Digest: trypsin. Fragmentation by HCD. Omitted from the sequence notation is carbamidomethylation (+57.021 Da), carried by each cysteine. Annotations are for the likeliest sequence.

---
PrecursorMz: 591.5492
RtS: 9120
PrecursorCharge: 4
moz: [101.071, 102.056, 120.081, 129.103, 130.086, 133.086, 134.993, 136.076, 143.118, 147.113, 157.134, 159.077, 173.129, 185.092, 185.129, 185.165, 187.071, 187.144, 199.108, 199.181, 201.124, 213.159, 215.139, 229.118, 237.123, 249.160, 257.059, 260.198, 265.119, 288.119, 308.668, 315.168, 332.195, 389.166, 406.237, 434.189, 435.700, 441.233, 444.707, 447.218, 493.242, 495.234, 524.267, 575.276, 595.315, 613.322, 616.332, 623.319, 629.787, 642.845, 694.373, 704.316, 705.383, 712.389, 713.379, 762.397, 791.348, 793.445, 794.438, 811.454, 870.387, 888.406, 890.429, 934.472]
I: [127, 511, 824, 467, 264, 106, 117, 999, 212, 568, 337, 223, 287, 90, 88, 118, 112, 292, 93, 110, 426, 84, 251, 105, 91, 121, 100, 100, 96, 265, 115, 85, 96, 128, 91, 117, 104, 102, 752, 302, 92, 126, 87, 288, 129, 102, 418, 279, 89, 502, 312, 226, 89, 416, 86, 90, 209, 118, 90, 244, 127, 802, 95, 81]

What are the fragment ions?
101.071 Q immonium
102.056 E immonium
129.103 y_1-H2O
130.086 y_1-NH3
136.076 Y immonium
147.113 y_1
159.077 TG internal
173.129 TV-CO internal
185.092 PS internal
185.165 VL-CO internal
187.071 GE internal
187.144 TI-CO internal
199.108 PT internal
201.124 TV internal
213.159 VL internal
215.139 TI internal
237.123 YT-CO internal
265.119 YT internal
288.119 TGE internal
315.168 y_3-NH3
332.195 y_3
389.166 TGET internal
435.700 y_8-H2O(2+)
441.233 PTIE internal
444.707 y_8(2+)
447.218 y_4
495.234 y_9(2+)
575.276 y_5
595.315 b_6-H2O
613.322 b_6
629.787 y_12-H2O(2+)
694.373 b_7-H2O
704.316 y_6
712.389 b_7
791.348 y_7
793.445 b_8-H2O
811.454 b_8
870.387 y_8-H2O
888.406 y_8

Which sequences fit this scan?
APTIETVVLYTGETPSEQDQGK - very strong

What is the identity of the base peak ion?
m/z 136.076 is Y immonium: the immonium ion of tyrosine.

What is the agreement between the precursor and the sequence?
The deviation from the calculated m/z of 591.5458 is +5.8 ppm.